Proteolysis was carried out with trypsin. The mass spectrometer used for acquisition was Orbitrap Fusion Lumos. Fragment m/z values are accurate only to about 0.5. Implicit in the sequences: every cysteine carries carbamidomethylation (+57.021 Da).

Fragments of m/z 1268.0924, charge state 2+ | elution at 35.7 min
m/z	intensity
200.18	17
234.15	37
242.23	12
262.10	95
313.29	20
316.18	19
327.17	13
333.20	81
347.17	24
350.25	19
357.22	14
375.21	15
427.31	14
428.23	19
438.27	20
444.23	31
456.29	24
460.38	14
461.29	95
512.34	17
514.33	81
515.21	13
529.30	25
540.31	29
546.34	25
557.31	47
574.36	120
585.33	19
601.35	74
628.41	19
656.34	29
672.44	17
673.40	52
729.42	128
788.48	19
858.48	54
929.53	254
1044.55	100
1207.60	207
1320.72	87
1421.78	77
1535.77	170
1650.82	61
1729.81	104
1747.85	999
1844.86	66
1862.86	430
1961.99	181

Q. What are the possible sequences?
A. NFAQLVDPDNTIYDAEGASPNGAR (prob. 0.99)

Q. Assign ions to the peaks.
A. {"514.33": "y5", "601.35": "y6", "672.44": "y7", "729.42": "y8", "858.48": "y9", "929.53": "y10", "1044.55": "y11", "1207.60": "y12", "1320.72": "y13", "1421.78": "y14", "1535.77": "y15", "1650.82": "y16", "1747.85": "y17", "1862.86": "y18", "1961.99": "y19", "262.10": "b2", "333.20": "b3", "461.29": "b4", "574.36": "b5", "673.40": "b6", "788.48": "b7", "1729.81": "y17-H2O", "1844.86": "y18-H2O", "316.18": "b3-NH3", "444.23": "b4-NH3", "557.31": "b5-NH3", "656.34": "b6-NH3", "234.15": "a2", "546.34": "a5", "515.21": "y5 13C"}

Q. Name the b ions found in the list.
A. b2, b3, b4, b5, b6 and b7.

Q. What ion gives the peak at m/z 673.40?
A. m/z 673.40 is due to b6, that is, the first 6 residues (NFAQLV), charge 1+.

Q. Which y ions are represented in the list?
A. y5, y6, y7, y8, y9, y10, y11, y12, y13, y14, y15, y16, y17, y18 and y19.

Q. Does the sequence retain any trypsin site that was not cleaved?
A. Zero missed sites.